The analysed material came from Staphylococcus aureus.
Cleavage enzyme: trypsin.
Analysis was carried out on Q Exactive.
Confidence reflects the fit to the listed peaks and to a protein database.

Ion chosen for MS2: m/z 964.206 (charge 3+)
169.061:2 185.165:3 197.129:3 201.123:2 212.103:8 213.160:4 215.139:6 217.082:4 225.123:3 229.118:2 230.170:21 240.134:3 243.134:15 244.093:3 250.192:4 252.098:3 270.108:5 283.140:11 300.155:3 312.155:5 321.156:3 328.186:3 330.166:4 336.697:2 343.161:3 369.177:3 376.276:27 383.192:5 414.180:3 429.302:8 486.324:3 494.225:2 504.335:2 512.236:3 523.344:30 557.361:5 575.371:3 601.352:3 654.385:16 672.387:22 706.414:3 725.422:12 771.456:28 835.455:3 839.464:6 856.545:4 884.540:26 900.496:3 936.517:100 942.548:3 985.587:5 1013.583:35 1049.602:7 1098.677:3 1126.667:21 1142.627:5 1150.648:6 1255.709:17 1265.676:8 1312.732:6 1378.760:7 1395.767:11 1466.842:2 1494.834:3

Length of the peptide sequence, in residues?
Number of residues: 22.

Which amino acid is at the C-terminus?
Lysine [K].

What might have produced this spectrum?
AK[TMT6plex]QDVIELEGTVLDTLPNAMFK[TMT6plex]
Estimated probability: 99%

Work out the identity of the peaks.
376.276 is y1 +K[TMT6plex], 523.344 is y2 +F, 654.385 is y3 +M, 725.422 is y4 +A, 839.464 is y5 +N, 936.517 is y6 +P, 1049.602 is y7 +L, 1150.648 is y8 +T, 1265.676 is y9 +D, 1378.760 is y10 +L, 429.302 is b2 +AK[TMT6plex], 557.361 is b3 +Q, 672.387 is b4 +D, 336.697 is b4++, 771.456 is b5 +V, 884.540 is b6 +I, 1013.583 is b7 +E, 1126.667 is b8 +L, 1255.709 is b9 +E, 1312.732 is b10 +G, 328.186 is b4-NH3++, 1395.767 is b11-H2O, 1494.834 is b12-H2O, 856.545 is a6, 985.587 is a7, 1098.677 is a8, 185.165 is int VI-CO, 197.129 is int TL-H2O, 201.123 is int TV, 212.103 is int PN, 213.160 is int VI, 215.139 is int TL, 217.082 is int DT, 225.123 is int IE-H2O, 229.118 is int LD, 243.134 is int IE, 244.093 is int QD, 283.140 is int PNA, 300.155 is int LEG, 312.155 is int LDT-H2O, 330.166 is int LDT, 343.161 is int QDV, 414.180 is int PNAM, 486.324 is int K[TMT6plex]Q, 601.352 is int K[TMT6plex]QD, 230.170 is intact tag

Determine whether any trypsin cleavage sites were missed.
missed=1; after K2.